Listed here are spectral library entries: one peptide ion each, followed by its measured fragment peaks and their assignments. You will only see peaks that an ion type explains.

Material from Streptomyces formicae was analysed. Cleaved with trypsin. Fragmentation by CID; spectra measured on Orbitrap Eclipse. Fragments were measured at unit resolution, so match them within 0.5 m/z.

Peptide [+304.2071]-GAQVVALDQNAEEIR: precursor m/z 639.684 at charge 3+
380.32|58 <b5 2+>
415.90|93 <b6 2+>
417.20|19 <y3>
430.22|13 <y7 2+>
472.26|45 <b7 2+>
530.19|8 <b8 2+>
544.28|10 <y9 2+ or b3-NH3>
546.25|31 <y4>
561.29|8 <b3>
579.76|11 <y10 2+>
594.31|17 <b9 2+>
617.26|17 <y5>
650.88|18 <b10 2+>
660.37|20 <b4>
686.47|57 <b11 2+>
731.43|18 <y6 or a5>
750.89|11 <b12 2+>
759.45|19 <b5>
806.54|9 <b13-H2O 2+>
815.30|35 <b13 2+>
830.56|24 <b6>
831.52|10 <b6 M+1>
859.50|21 <y7>
872.02|100 <b14 2+>
943.53|13 <b7>
957.38|9 <y8-NH3>
974.44|27 <y8>
975.60|10 <y8 M+1>
1087.49|11 <y9>
1158.54|11 <y10>
Posterior probability: 99%

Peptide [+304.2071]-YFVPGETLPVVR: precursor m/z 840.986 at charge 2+
440.28|6 <a1>
453.27|4 <y4-NH3>
468.29|26 <b1>
470.29|4 <y4>
583.35|3 <y5>
615.36|35 <b2>
684.46|16 <y6>
686.37|7 <a3>
714.39|77 <b3>
715.26|4 <b3 M+1>
783.50|4 <a4>
795.58|3 <y7-H2O>
831.98|6 <precursor-H2O 2+>
967.57|100 <y9>
997.49|12 <b6>
1066.67|23 <y10>
1067.57|4 <y10 M+1>
1193.66|4 <b8-H2O>
1211.72|18 <b8>
1213.68|41 <y11>
1214.71|10 <y11 M+1>
1506.81|12 <b11>
Posterior probability: 99%

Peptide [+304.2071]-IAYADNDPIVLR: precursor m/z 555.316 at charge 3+
175.09|12 <y1>
288.21|44 <y2>
299.24|41 <y5 2+>
387.36|38 <y3>
418.30|15 <b1>
471.29|15 <y8 2+ or b2-H2O>
476.75|13 <b6 2+>
489.37|43 <b2>
490.34|16 <b2 M+1>
500.49|30 <y4>
534.25|41 <b7 2+>
549.69|26 <precursor-H2O 3+>
597.43|100 <y5>
652.47|67 <b3>
689.31|37 <b10 2+>
712.42|19 <y6>
723.49|28 <b4>
924.54|14 <y8-NH3 or a6>
1067.53|14 <b7>
Posterior probability: 99%

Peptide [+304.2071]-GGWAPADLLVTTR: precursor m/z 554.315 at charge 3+
276.11|17 <y2>
338.74|8 <b4 2+>
377.17|29 <y3>
378.17|4 <y3 M+1>
387.22|9 <b5 2+>
422.78|6 <b6 2+>
476.31|48 <y4>
477.19|8 <y4 M+1>
480.28|17 <b7 2+>
493.30|100 <y9 2+>
528.94|5 <y10 2+>
536.81|47 <b8 2+>
589.34|23 <y5>
590.41|6 <y5 M+1>
593.34|54 <b9 2+>
605.35|9 <b3>
642.89|41 <b10 2+>
676.38|71 <b4>
677.35|15 <b4 M+1>
693.41|27 <b11 2+>
702.47|5 <y6>
734.97|9 <b12-H2O 2+>
817.54|8 <y7>
818.45|3 <y7 M+1>
888.51|3 <y8>
959.57|7 <b7>
985.60|15 <y9>
986.57|5 <y9 M+1>
1072.57|3 <b8>
Posterior probability: 99%

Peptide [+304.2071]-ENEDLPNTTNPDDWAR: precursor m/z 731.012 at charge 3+
432.27|5 <y3>
538.30|4 <y9 2+>
595.41|5 <y10 2+>
609.29|18 <b8 2+>
634.73|18 <y11-H2O 2+>
644.29|64 <y11 2+>
650.80|24 <b9-H2O 2+>
700.33|5 <y12 2+>
707.85|11 <b10-H2O 2+>
716.86|5 <b10 2+>
759.32|41 <y6>
792.34|20 <b4>
793.31|8 <b4 M+1>
873.44|23 <y7>
874.39|13 <y7 M+1>
905.45|100 <b5>
906.47|48 <b5 M+1>
974.46|11 <y8>
975.46|7 <y8 M+1>
1116.58|4 <b7>
1269.54|7 <y11-NH3>
1286.57|7 <y11>
1301.64|7 <b9-NH3>
Posterior probability: 99%